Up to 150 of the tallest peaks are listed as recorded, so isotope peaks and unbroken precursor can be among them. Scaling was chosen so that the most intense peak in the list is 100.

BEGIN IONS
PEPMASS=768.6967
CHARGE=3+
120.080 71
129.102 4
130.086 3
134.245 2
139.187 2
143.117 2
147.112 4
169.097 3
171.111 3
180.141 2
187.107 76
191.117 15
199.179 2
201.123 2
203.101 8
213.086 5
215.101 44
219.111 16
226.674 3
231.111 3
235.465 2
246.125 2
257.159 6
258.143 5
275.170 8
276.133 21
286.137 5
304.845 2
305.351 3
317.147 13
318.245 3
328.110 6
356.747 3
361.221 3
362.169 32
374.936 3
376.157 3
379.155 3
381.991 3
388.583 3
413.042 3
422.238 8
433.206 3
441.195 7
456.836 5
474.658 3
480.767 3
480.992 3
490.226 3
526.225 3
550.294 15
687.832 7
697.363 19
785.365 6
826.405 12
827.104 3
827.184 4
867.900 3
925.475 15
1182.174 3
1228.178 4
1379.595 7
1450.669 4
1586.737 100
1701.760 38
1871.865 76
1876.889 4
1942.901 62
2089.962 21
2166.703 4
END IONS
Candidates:
1. DVFAGIDPDLDAQVEFGAFQK + a sodium ion in place of a proton (+21.982 Da) (site open) (prob. 90%)
Peak labels:
  147.11 y1
  275.17 y2
  422.24 y3
  550.29 y5
  697.36 y6
  826.41 y7
  925.48 y8
  687.83 y12^2
  1586.74 y14
  1701.76 y15
  1871.87 y17
  1942.90 y18
  2089.96 y19
  215.10 b2
  362.17 b3
  433.21 b4
  490.23 b5
  1379.60 b13
  129.10 y1-H2O
  130.09 y1-NH3
  257.16 y2-H2O
  258.14 y2-NH3
  785.37 y14-NH3^2
  187.11 a2
  143.12 int(GI-CO)
  171.11 int(GI)
  191.12 int(FA-CO)
  213.09 int(DP)
  219.11 int(FA)
  276.13 int(FQ)
  286.14 int(GID)
  328.11 int(DPD)
  441.20 int(IDPD)
  120.08 Imm-F

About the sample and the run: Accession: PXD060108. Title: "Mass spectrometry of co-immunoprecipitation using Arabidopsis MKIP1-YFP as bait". The origin of the sample is Arabidopsis thaliana. Protease: trypsin. Spectra from Q Exactive. Note that fragments of known charge are reported as if singly charged.